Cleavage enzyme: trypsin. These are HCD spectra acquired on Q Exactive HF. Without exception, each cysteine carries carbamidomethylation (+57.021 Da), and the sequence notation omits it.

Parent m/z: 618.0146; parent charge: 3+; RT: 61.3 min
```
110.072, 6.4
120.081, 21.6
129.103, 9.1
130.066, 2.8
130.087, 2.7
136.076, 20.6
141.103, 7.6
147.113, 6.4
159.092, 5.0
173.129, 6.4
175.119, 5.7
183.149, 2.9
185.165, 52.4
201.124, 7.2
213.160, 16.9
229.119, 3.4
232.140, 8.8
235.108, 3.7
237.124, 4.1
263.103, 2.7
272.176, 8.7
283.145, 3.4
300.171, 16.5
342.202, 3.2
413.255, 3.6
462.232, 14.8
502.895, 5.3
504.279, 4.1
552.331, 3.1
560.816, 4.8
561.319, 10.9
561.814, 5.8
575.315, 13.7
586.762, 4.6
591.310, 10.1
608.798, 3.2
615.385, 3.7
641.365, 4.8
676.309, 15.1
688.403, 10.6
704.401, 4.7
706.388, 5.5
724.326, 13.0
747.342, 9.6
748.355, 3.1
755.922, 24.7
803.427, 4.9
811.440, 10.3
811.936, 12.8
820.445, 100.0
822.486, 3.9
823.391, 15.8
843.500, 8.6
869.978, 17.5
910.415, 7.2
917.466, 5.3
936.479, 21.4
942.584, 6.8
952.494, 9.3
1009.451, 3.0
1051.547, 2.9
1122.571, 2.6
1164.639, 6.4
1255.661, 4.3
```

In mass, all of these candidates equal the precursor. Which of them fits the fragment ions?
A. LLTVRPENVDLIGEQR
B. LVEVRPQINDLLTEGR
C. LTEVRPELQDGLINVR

LVEVRPQINDLLTEGR, option B. b and y ions matched to peaks: 2 for A, 16 for B and 3 for C.

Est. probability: 0.99
Peak labels:
175.119: y1
232.140: y2
462.232: y4
575.315: y5
688.403: y6
803.427: y7
917.466: y8
1255.661: y11
706.388: y12^2
755.922: y13^2
820.445: y14^2
869.978: y15^2
213.160: b2
342.202: b3
822.486: b7
1164.639: b10
811.440: y14-H2O^2
811.936: y14-NH3^2
185.165: a2
201.124: int. VE-CO
229.119: int. VE
Probably mixed in: KYPLLIDVYAGPCSQK [z=3] - y1 147.113, b5 615.385, y6 676.309, y7 747.342, b7 843.500, y8 910.415